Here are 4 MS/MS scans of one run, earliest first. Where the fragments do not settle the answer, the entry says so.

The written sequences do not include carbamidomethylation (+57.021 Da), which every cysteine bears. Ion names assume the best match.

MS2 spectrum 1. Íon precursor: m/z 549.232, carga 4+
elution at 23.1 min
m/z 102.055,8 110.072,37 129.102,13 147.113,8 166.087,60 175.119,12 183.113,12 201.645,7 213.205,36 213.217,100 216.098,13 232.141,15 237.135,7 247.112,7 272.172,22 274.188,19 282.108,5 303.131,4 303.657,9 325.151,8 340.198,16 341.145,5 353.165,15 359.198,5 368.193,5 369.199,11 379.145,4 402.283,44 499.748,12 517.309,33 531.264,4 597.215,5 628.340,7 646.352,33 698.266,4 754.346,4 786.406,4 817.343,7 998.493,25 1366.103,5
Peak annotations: no assignments
Plausible peptides: unassigned

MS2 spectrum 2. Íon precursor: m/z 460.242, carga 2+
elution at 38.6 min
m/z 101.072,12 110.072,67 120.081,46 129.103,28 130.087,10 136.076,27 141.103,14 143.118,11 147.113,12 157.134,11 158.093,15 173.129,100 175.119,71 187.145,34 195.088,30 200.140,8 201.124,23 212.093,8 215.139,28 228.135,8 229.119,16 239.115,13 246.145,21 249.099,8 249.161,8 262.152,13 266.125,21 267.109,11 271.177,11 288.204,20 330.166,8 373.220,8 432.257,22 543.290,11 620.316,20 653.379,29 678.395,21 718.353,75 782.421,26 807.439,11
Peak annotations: y1 +R = 175.119, y2 +I = 288.204, y5 +AFF = 653.379, y6 +E = 782.421, b2 +HE = 267.109, y1-NH3 = 158.093, y2-NH3 = 271.177, b2-H2O = 249.099, a2 = 239.115, Imm-H = 110.072, Imm-F = 120.081
Plausible peptides: {"HEAFFIR": 0.75}

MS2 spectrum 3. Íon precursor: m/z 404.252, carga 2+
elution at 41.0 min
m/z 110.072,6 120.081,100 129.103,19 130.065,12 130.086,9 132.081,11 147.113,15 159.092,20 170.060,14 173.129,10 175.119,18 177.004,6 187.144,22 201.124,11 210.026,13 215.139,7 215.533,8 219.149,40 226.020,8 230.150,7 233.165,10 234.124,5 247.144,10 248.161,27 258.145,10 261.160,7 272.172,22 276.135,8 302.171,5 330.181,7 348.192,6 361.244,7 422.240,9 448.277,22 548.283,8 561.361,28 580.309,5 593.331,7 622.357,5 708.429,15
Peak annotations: y1 +K = 147.113, y2 +T = 248.161, y3 +I = 361.244, y4 +S = 448.277, y5 +I = 561.361, y6 +F = 708.429, b2 +VF = 247.144, y1-H2O = 129.103, y1-NH3 = 130.086, y2-H2O = 230.150, a2 = 219.149, int(IS-CO) = 173.129, int(IT-CO) = 187.144, int(IS) = 201.124, int(IT) = 215.139, int(FI-CO) = 233.165, int(FI) = 261.160, int(SIT) = 302.171, int(FIS-H2O) = 330.181, int(FIS) = 348.192, Imm-F = 120.081
Plausible peptides: {"VFISITK": 0.95}

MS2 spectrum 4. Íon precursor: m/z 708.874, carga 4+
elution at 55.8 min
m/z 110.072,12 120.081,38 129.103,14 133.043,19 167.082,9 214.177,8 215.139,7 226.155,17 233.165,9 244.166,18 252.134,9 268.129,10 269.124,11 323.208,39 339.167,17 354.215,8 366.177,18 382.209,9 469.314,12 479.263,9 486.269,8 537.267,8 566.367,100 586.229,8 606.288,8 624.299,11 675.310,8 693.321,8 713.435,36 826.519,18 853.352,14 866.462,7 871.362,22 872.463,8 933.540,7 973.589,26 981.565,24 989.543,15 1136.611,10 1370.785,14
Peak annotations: no assignments
Plausible peptides: no peptide assigned

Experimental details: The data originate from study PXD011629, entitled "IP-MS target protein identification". Proteolysis: trypsin. The fragmentation method was HCD.